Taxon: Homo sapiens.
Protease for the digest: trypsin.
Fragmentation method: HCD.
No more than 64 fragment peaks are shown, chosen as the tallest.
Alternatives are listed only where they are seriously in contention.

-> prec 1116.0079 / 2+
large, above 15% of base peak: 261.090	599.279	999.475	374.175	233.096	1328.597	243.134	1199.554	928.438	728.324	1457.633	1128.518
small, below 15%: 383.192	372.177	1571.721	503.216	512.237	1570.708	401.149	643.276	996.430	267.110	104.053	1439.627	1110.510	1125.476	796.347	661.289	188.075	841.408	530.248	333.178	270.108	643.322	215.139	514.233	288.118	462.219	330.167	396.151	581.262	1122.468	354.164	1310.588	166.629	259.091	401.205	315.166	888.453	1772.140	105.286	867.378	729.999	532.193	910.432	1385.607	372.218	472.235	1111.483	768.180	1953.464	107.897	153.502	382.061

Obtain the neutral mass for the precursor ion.
By the relation M = (m/z − 1.00728) × 2, M is 2230.001 Da.

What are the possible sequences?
{"MELQ(+0.98)SALEEAEASLEHEEGK": "secure, 99%"}

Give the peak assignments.
immonium M 104.053
internal EL-CO 215.139
a2 233.096
internal EL 243.134
internal EE 259.091
b2 261.090
internal EH 267.110
internal Q(+0.98)SA-H2O 270.108
internal Q(+0.98)SA 288.118
y3-H2O 315.166
internal LQ(+0.98)S 330.167
y3 333.178
internal ELQ(+0.98)-H2O 354.164
internal ELQ(+0.98) 372.177
b3 374.175
internal EHE 396.151
internal LQ(+0.98)SA 401.205
y4 462.219
b4 503.216
y5 599.279
b6-H2O 643.276
b6 661.289
y6 728.324
y7 841.408
y8-H2O 910.432
y8 928.438
y9 999.475
y10-H2O 1110.510
y10-NH3 1111.483
y10 1128.518
y11 1199.554
y12-H2O 1310.588
y12 1328.597
y13-H2O 1439.627
y13 1457.633

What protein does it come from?
Myosin-7 (MYH7, P12883), residues 1538 to 1557.

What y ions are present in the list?
y3, y4, y5, y6, y7, y8, y9, y10, y11, y12 and y13.